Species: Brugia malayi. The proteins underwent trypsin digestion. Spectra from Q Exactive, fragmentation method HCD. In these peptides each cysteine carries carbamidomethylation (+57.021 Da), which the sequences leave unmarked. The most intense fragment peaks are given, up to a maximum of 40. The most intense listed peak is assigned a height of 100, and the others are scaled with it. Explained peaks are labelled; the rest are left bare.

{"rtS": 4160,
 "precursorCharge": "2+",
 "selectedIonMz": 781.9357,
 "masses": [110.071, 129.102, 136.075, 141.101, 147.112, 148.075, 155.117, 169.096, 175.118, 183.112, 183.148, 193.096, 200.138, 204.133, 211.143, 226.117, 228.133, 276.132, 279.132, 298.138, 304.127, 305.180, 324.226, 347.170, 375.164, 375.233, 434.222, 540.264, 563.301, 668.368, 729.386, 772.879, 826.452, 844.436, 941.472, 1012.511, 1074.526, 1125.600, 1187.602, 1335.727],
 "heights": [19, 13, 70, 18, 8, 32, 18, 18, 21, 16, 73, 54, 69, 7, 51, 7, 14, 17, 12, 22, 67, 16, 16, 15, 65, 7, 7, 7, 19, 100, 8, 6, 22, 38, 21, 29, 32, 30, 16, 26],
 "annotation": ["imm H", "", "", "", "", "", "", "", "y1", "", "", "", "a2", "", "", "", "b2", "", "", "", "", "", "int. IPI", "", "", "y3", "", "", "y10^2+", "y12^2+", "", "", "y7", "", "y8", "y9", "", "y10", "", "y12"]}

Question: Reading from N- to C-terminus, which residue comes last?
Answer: Arginine, symbol R.

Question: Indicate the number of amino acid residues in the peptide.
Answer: Peptide length = 14 residues.

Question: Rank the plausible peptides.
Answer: NIPILADTNHVISR [99%]